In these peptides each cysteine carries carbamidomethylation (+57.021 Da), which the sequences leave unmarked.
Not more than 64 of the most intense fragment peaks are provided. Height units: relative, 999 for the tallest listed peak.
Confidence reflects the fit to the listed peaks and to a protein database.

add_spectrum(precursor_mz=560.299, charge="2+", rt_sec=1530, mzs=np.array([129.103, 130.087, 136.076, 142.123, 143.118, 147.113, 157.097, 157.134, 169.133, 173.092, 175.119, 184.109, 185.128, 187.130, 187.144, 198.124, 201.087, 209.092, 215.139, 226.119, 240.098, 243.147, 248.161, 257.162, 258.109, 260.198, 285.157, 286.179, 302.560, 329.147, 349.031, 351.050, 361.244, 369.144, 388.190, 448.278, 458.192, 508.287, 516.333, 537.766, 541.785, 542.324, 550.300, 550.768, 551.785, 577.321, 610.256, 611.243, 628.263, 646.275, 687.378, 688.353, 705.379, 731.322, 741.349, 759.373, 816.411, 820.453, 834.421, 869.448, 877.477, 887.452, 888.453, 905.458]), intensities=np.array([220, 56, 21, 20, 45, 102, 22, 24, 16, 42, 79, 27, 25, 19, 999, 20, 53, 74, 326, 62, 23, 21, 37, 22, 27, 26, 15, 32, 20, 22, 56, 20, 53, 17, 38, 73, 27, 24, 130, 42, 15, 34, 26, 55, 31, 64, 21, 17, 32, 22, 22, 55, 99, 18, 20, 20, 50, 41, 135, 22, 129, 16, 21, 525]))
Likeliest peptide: TLAEQESTIK, 99%
Modifications: none | Elemental formula: C47H82N12O19 | Explained intensity: 70% | Backbone bonds with an ion: 8 of 9 | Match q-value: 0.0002 | Measured neutral mass: 1118.583 Da | Order taken from the database: T1-L2
Assigned peaks: 129.103 [y(1)-H2O]; 130.087 [y(1)-NH3]; 147.113 [y(1)]; 157.134 [int. LA-CO]; 173.092 [int. AE-CO]; 185.128 [int. LA]; 187.144 [a(2)]; 201.087 [int. AE]; 215.139 [b(2)]; 240.098 [int. EQ-H2O]; 258.109 [int. EQ]; 260.198 [y(2)]; 286.179 [b(3)]; 329.147 [int. AEQ]; 361.244 [y(3)]; 448.278 [y(4)]; 458.192 [int. AEQE]; 551.785 [precursor-NH3^2]; 577.321 [y(5)]; 688.353 [y(6)-NH3]; 705.379 [y(6)]; 741.349 [b(7)-H2O]; 816.411 [y(7)-H2O]; 834.421 [y(7)]; 887.452 [y(8)-H2O]; 905.458 [y(8)]

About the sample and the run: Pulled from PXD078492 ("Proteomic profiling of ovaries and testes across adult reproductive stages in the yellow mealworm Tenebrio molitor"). The sample derives from Tenebrio molitor. The study profiles the proteomes of adult yellow mealworm gonads to follow reproductive ageing. Ovaries and testes were taken from one eclosion cohort at 1, 20 and 50 days after eclosion: newly emerged adults, peak oviposition and post-peak. Recorded for this sample: material: ovary; time: 1 days post-eclosion. Protease used: trypsin. Fragment spectra were generated by HCD and measured on Q Exactive HF.